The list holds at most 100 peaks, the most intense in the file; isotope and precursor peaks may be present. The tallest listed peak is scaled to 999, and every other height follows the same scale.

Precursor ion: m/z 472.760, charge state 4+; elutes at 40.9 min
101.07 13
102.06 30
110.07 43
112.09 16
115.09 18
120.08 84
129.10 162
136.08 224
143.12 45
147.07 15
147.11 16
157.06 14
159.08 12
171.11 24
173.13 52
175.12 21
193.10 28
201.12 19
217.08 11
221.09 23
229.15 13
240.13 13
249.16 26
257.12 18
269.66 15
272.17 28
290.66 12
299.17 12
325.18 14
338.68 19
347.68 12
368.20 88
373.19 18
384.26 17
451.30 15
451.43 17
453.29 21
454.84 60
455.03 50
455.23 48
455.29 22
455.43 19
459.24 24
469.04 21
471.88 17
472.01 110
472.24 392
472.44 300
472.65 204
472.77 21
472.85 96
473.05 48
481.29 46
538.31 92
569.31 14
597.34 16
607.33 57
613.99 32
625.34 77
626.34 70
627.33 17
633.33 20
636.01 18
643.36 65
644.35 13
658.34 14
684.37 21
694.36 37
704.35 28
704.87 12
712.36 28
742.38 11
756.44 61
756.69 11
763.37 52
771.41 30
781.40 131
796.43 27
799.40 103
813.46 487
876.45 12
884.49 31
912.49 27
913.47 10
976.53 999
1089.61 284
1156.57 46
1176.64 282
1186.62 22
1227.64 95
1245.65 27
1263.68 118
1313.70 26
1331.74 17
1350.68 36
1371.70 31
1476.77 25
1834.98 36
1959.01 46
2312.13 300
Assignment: RPGGLGSSSLYGLGASRPR
Certainty: almost certain
Mods: none
Theoretical neutral mass: 1887.0075 Da
Bond coverage: 12 of 18
Source protein: Keratin, type II cytoskeletal 7 (KRT7, P08729)
Protein positions: 30-48
Species: Homo sapiens
Interpreted peaks:
- 112.09: imm. R-NH3
- 136.08: imm. Y
- 143.12: internal GL-CO
- 159.08: internal AS
- 171.11: internal GL
- 173.13: internal SL-CO
- 175.12: y(1)
- 193.10: internal YG-CO
- 201.12: internal SL
- 221.09: internal YG
- 269.66: b(6)(2+)
- 272.17: y(2)
- 347.68: b(8)-H2O(2+)
- 368.20: b(4)
- 481.29: b(5)
- 538.31: b(6)
- 597.34: a(7)
- 607.33: b(7)-H2O
- 625.34: b(7)
- 643.36: y(6)
- 694.36: b(8)-H2O
- 712.36: b(8)
- 756.44: y(7)
- 771.41: a(9)
- 781.40: b(9)-H2O
- 799.40: b(9)
- 813.46: y(8)
- 884.49: a(10)
- 912.49: b(10)
- 976.53: y(9)
- 1089.61: y(10)
- 1176.64: y(11)
- 1227.64: b(13)-H2O
- 1245.65: b(13)
- 1263.68: y(12)

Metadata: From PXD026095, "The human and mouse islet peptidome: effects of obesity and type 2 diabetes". The study's record names Homo sapiens and Mus musculus. Digestion enzyme: none used. The mass spectrometer used for acquisition was Q Exactive.